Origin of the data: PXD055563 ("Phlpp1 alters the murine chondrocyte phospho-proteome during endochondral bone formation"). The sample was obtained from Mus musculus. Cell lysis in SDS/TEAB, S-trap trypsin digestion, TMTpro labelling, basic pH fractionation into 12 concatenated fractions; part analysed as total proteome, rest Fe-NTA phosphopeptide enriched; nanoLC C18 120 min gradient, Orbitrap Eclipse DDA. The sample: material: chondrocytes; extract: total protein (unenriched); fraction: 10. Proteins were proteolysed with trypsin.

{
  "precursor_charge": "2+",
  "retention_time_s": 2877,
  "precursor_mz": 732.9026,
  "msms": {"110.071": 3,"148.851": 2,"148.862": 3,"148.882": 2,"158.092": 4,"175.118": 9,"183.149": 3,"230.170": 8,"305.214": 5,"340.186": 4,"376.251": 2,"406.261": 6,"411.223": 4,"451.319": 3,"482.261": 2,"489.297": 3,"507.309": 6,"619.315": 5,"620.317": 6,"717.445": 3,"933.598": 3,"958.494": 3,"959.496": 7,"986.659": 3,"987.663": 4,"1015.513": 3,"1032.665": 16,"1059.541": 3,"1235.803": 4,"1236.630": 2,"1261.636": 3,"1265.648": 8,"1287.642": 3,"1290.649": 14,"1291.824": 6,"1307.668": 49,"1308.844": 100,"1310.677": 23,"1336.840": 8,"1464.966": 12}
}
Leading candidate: [+304.2071]-TTPIEAASSGAR (confidence 90%)
Mods: a TMTpro tag on the N-terminus
Chemical formula: C55[13C]7H106N16[15N]2O22
Precursor error: +0.1 ppm
Share of listed intensity explained: 13%
Taxon: Mus musculus
Measured neutral mass: 1463.791 Da
Fragment annotation: y1 (175.12); b2 (507.31); b1 (406.26); intact tag (305.21); y7 (619.32); y1-NH3 (158.09); b4 (717.45); y11 (1059.54); b2-H2O (489.30); y10 (958.49)